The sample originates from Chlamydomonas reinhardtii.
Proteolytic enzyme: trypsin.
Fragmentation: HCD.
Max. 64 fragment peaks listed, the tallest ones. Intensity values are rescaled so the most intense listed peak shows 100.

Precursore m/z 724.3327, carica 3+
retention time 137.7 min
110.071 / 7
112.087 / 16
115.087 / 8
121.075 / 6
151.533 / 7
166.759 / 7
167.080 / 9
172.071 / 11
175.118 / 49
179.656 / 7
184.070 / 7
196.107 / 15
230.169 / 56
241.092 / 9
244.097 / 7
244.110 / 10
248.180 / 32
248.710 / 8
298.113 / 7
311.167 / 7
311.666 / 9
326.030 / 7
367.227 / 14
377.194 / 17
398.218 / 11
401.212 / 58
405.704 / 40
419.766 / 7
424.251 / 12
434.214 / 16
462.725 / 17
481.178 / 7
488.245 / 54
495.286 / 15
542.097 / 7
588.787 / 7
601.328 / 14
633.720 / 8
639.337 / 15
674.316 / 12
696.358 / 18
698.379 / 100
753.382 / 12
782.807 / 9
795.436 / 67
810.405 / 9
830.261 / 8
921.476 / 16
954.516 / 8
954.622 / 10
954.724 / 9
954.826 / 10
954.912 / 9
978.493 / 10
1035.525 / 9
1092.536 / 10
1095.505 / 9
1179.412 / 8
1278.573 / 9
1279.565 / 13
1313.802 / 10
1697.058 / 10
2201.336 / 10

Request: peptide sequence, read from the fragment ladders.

The uncharged mass of the precursor at m/z 724.3327 (3+) is 2169.976 Da.

y series, reading in from the C-terminus, initial value water plus a proton (19.018):
y1 175.118: +156.100 = R
y3 401.212: +226.094 = a gap that may be E + P (this step gives no order)
y4 488.245: +87.033 = S
y5 601.328: +113.083 = L/I
y6 698.379: +97.051 = P
y7 795.436: +97.057 = P
Gap between the last y ion and the whole peptide (MH+): 1375.55 = a gap (residues unknown)

Reading from the N-terminal end, the b series starts at a proton (1.007):
b1 367.227: +366.220 = H with the terminal +229.16
b2 424.251: +57.024 = G
b3 495.286: +71.035 = A
b5 639.337: +144.051 = a gap that may be G + S (this step gives no order)
b6 696.358: +57.021 = G
b7 753.382: +57.024 = G
b8 810.405: +57.023 = G
b ion 1095.505: +285.100 = a gap (residues unknown)

Joining the ladders at b 1095.505 and y 795.436: 281.05 = a gap (residues unknown)

Sequence with mass gaps: [+229.1629]-HGA[gap 144.051]GGG[gap 285.100][gap 281.05]PPLS[gap 226.094]R. I and L are not distinguished.

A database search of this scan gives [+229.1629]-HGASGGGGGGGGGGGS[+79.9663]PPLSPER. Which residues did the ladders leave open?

- SG: calculated 144.053, observed 144.051
- GGGGG: calculated 285.107, observed 285.100
- GGS[+79.9663]: calculated 281.041, observed 281.05
- PE: calculated 226.095, observed 226.094
Peptide mass: 2169.976 Da (calculated).

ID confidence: very high
Fragment assignments:
110.071 imm H
112.087 imm R-NH3
172.071 int GGG
175.118 y1
230.169 tag ion
311.167 b5-H2O^2+
367.227 b1
377.194 b7^2+
398.218 y7^2+
401.212 y3
405.704 b8^2+
424.251 b2
434.214 b9^2+
462.725 b10^2+
488.245 y4
495.286 b3
601.328 y5
639.337 b5
696.358 b6
698.379 y6
753.382 b7
795.436 y7
810.405 b8
921.476 y9-H3PO4
978.493 y10-H3PO4
1035.525 y11-H3PO4
1092.536 y12-H3PO4
1095.505 b13
1278.573 b16-H3PO4
1279.565 b16-H3PO4 isotope